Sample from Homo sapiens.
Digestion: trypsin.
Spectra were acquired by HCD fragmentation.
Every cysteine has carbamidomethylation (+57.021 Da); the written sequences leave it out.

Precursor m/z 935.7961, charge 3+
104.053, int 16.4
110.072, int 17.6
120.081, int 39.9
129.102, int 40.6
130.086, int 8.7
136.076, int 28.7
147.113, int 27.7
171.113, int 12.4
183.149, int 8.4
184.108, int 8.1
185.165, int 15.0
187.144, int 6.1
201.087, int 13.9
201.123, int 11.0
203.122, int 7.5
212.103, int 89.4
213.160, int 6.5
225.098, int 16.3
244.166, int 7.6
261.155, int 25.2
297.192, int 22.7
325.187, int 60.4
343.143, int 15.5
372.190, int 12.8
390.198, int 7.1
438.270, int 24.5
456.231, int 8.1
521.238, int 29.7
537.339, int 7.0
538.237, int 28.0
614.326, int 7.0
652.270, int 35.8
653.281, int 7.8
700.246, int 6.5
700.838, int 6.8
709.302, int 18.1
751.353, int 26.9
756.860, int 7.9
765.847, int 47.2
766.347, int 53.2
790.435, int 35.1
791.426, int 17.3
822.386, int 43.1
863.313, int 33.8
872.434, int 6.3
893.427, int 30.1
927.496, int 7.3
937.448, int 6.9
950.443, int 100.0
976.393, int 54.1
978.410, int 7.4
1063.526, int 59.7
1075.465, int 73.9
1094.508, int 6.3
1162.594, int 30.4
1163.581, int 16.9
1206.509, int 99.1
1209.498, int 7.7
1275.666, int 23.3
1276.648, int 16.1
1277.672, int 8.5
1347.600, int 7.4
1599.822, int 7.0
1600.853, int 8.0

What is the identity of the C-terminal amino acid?
Lysine, written K.

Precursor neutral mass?
2804.366 Da, from (m/z − 1.00728) × 3.

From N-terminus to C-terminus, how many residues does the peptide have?
26 amino acid residues.

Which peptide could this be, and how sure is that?
SHGSESDYIVMPNILVLGAAVMMENK, probability 0.99

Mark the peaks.
147.113 [y1]; 261.155 [y2]; 390.198 [y3]; 521.238 [y4]; 751.353 [y6]; 822.386 [y7]; 893.427 [y8]; 950.443 [y9]; 1063.526 [y10]; 1162.594 [y11]; 1275.666 [y12]; 225.098 [b2]; 700.246 [b7]; 863.313 [b8]; 976.393 [b9]; 1075.465 [b10]; 538.237 [b10^2]; 1206.509 [b11]; 709.302 [b13^2]; 765.847 [b14^2]; 129.102 [y1-18]; 130.086 [y1-17]; 372.190 [y3-18]; 791.426 [y15-18^2]; 171.113 [internal LG]; 184.108 [internal PN-28]; 185.165 [internal IV-28]; 212.103 [internal PN]; 213.160 [internal IV]; 325.187 [internal PNI]; 343.143 [internal MPN]; 438.270 [internal PNIL]; 537.339 [internal PNILV]; 104.053 [imm(M)]; 110.072 [imm(H)]; 136.076 [imm(Y)]; 766.347 [b14^2 13C]

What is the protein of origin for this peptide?
Scavenger receptor class B member 1 (SCARB1, Q8WTV0), residues 126 to 151.